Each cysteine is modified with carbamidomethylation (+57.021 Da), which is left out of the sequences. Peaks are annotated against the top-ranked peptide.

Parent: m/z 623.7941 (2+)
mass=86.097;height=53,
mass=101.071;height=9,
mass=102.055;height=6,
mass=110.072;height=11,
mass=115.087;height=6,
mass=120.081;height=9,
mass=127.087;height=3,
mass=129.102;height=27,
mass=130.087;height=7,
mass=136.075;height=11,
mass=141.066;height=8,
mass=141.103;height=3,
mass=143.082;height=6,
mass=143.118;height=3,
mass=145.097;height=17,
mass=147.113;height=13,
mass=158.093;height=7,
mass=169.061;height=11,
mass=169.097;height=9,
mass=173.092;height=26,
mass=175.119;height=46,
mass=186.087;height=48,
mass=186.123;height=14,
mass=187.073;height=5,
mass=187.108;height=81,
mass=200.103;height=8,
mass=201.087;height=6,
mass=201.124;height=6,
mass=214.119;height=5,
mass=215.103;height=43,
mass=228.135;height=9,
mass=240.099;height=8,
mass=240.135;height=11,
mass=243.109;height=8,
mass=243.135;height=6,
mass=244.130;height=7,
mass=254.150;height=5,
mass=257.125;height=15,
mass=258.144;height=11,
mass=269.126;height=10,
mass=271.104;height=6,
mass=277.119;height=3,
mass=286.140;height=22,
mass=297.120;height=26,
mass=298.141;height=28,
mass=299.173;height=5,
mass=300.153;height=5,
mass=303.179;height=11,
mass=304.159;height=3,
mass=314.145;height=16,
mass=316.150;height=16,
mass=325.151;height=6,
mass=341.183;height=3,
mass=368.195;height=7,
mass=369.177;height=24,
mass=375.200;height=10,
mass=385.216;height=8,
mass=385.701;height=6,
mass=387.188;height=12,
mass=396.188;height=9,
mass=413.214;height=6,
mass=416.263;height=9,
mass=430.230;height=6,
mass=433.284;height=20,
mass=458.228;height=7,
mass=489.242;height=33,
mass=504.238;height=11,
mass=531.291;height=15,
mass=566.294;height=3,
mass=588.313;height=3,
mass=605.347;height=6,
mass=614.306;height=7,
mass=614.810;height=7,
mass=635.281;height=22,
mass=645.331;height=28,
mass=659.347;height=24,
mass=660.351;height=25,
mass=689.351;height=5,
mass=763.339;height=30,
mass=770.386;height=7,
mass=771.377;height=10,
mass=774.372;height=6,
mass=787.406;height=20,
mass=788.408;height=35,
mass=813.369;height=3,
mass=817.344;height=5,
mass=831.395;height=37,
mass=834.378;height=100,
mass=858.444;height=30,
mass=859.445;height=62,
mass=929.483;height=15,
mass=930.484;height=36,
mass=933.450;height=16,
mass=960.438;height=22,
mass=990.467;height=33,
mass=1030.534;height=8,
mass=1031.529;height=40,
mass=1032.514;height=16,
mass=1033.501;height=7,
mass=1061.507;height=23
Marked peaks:
175.119  y1 +R
304.159  y2 +E
375.200  y3 +A
504.238  y4 +E
635.281  y5 +M
763.339  y6 +Q
834.378  y7 +A
933.450  y8 +V
990.467  y9 +G
1061.507  y10 +A
186.087  b2 +AN
257.125  b3 +A
314.145  b4 +G
413.214  b5 +V
817.344  y7-NH3
169.061  b2-NH3
240.099  b3-NH3
297.120  b4-NH3
396.188  b5-NH3
158.093  a2
385.216  a5
228.135  internal AGV
243.109  internal NAG
299.173  internal VAQ
101.071  imm(Q)
102.055  imm(E)
Ranked matches:
1. ANAGVAQMEAER, 0.99
Mods: none
Molecular formula: C49H83N17O19S
Theoretical neutral mass: 1245.5772 Da
Precursor mass error: -2.8 ppm
Share of listed intensity explained: 30%
Likely interfering peptide: DVTAAQQDLQR [z=2] - b2 215.103, y2 303.179, b3 316.150, b4 387.188, y3 416.263, y4 531.291, y5 659.347, y6 787.406, y7 858.444, y8 929.483, y9 1030.534

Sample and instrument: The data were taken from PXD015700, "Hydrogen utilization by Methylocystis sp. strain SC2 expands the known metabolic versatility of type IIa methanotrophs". Sample origin: Methylocystis hydrogenophila. Experimental condition: strain: SC2; material: cells. Cleaved with trypsin. Instrument used: Q Exactive.